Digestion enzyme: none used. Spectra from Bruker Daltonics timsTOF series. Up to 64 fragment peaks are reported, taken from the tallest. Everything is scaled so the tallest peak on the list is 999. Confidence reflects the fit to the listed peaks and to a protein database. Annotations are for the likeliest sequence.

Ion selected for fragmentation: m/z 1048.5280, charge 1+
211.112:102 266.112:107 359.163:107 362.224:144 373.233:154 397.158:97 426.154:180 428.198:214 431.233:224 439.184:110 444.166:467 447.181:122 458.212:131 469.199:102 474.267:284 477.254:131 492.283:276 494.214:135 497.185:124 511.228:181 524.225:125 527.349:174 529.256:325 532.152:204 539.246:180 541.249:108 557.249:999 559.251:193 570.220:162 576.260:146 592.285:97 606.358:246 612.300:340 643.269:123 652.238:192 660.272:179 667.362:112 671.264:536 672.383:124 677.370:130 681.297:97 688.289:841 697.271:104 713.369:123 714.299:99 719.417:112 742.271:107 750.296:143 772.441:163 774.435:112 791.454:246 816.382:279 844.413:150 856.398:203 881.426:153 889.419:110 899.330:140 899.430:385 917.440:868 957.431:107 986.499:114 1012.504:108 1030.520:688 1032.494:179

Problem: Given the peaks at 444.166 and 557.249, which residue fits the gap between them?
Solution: The observed gap, 113.083, agrees with the residue mass of leucine or isoleucine (L/I), 113.084.

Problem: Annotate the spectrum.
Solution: 492.283 y4, 719.417 y6 +NL, 444.166 b4, 557.249 b5 +L, 688.289 b6 +M, 816.382 b7 +K, 917.440 b8 +T, 474.267 y4-H2O, 772.441 y7-H2O, 426.154 b4-H2O, 539.246 b5-H2O, 671.264 b6-NH3, 899.430 b8-H2O, 529.256 a5, 1030.520 precursor-H2O

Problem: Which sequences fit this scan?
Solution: EEANLMKTL
Estimated confidence: almost certain
Also possible: none in contention

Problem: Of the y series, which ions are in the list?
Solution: y4 and y6.

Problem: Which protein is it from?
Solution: Tyrosine-protein kinase Lyn (LYN, P07948), residues 289 to 297.

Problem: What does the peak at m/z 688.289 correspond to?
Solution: m/z 688.289 = b6; the first 6 residues (EEANLM), charge 1+.